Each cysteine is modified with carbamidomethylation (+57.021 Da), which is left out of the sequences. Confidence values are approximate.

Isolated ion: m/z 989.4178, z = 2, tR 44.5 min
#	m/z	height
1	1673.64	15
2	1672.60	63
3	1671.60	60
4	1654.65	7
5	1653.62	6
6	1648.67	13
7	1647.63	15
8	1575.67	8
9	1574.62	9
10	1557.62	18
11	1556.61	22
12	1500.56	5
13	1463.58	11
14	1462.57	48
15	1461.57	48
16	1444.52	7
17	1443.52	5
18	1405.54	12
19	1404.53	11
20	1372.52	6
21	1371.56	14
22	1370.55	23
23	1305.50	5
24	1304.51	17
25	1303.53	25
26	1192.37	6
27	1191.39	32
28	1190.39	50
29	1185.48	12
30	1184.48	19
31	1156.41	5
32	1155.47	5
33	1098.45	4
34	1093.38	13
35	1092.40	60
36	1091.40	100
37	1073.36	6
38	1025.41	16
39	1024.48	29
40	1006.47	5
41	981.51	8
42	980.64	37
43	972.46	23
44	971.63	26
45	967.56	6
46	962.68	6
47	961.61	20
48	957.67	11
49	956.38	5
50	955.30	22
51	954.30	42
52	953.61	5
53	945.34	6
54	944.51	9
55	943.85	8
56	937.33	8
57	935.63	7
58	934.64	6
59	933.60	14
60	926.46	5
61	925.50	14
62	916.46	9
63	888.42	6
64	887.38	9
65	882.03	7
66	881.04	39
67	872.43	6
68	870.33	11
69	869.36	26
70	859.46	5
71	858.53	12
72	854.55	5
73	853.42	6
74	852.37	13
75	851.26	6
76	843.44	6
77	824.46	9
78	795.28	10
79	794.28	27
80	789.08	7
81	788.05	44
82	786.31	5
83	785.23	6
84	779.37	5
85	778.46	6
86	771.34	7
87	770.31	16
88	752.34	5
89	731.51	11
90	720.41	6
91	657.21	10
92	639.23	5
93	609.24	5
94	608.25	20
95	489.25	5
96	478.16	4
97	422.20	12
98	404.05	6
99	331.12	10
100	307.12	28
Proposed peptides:
1. GCGEIGTLVHCWWDCK (confidence 90%)
Molecular formula: C85H124N24O25S3; Calculated monoisotopic mass: 1976.8332 Da; Precursor mass error: -6.1 ppm; Backbone bonds with an ion: 14 of 15; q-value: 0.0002; Measured neutral mass: 1976.821 Da; Order taken from the database: G1-C2
Labelled peaks:
307.12	y2+
404.05	b4+
422.20	y3+
489.25	a5+
608.25	y4+
609.24	y4+ iso1
657.21	b7-H2O+
731.51	y11++
770.31	b8-H2O+
788.05	y12++
794.28	y5+
795.28	y5+ iso1
852.37	y13++
869.36	b9-H2O+
870.33	b9-H2O+ iso1
881.04	y14++
887.38	b9+
888.42	b9+ iso1
916.46	b15++
937.33	y6-NH3+
954.30	y6+
955.30	y6+ iso1
980.64	precursor-H2O++
1006.47	b10-H2O+
1024.48	b10+
1025.41	b10+ iso1
1073.36	y7-H2O+
1091.40	y7+
1092.40	y7+ iso1
1184.48	b11+
1185.48	b11+ iso1
1190.39	y8+
1191.39	y8+ iso1
1303.53	y9+
1304.51	y9+ iso1
1370.55	b12+
1371.56	b12+ iso1
1404.53	y10+
1405.54	y10+ iso1
1443.52	y11-H2O+
1444.52	y11-NH3+
1461.57	y11+
1462.57	y11+ iso1
1556.61	b13+
1574.62	y12+
1575.67	y12+ iso1
1653.62	b14-H2O+
1654.65	b14-NH3+
1671.60	b14+
1672.60	b14+ iso1

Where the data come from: Sample details: run type: standard; material: synthetic tryptic peptide pool. Run on Orbitrap Fusion ETD, fragmented with CID. Fragment m/z values are accurate only to about 0.5. The sample consists of synthetic peptides.